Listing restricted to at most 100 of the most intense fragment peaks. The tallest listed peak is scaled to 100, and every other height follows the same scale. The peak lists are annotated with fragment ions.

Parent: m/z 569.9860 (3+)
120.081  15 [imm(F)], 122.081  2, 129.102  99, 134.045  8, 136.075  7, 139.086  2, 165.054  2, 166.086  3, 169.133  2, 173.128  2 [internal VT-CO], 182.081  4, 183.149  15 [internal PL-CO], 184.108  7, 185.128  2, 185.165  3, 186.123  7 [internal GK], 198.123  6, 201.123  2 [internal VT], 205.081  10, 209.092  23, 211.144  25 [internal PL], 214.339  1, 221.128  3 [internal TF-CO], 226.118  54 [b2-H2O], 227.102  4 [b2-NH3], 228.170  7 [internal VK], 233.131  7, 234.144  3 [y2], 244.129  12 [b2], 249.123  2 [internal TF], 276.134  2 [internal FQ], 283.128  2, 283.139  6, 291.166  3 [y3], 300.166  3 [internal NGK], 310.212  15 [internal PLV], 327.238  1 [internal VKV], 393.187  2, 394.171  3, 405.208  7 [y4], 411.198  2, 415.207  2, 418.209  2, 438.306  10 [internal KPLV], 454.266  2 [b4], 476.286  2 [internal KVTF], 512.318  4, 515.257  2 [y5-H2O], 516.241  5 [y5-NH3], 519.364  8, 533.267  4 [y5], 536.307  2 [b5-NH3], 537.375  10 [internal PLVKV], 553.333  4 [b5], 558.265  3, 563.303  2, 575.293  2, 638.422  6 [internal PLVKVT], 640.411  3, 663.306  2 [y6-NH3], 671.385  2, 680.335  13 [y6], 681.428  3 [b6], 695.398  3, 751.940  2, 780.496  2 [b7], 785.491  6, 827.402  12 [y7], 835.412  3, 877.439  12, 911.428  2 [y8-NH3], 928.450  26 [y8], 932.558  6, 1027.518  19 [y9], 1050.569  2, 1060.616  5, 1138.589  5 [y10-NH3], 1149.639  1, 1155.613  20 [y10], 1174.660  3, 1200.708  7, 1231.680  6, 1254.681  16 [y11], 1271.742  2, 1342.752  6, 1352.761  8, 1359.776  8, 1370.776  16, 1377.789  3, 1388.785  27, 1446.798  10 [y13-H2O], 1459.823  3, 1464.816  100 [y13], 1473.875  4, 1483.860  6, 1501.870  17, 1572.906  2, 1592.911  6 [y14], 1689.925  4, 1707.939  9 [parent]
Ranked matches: {"DKPLVKVTFFQNGKS": "very high, 99%"}
Modifications: none | Elemental formula: C79H126N20O22 | Bond coverage: 12 of 14 | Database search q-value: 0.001 | Residues whose order the peaks leave open: P3-L4, K14-S15

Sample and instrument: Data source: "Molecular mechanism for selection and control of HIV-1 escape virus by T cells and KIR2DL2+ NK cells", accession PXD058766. Species listed for the study: Homo sapiens and Human immunodeficiency virus 1. Conditions of this sample: strain: CD4.221-C*12:02; material: B lymphoblastoid cells; treatment: HIV-1 NL4-3 infection; genotype: virus wild type; time: 3 days post infection; extract: HLA class I peptides (W6/32 immunoprecipitation); fraction: odd fraction pool. The samples were not digested with a protease. Source instrument: Q Exactive HF.